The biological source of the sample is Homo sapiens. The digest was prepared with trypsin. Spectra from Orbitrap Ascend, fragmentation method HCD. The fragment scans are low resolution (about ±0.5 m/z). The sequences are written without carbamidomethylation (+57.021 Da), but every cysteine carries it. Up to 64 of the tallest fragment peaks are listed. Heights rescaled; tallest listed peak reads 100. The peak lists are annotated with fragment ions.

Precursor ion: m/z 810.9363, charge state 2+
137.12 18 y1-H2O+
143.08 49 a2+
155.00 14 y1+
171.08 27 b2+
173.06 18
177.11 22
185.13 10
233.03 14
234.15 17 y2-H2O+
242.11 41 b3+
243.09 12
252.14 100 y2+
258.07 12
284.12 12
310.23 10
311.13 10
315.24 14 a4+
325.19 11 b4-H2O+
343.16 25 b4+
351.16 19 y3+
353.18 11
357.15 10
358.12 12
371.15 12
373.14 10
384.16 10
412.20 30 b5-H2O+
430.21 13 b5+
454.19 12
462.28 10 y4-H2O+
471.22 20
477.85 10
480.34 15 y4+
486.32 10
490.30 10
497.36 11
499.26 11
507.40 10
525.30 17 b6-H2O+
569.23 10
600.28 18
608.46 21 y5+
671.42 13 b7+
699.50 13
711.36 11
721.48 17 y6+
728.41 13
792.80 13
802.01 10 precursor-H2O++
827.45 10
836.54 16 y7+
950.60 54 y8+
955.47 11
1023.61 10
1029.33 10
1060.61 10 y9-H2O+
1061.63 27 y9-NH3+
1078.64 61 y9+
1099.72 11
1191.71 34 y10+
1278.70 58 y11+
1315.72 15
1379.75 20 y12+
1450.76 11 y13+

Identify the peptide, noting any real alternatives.
- GLATSLQNDLQEVPK(+8) - 99%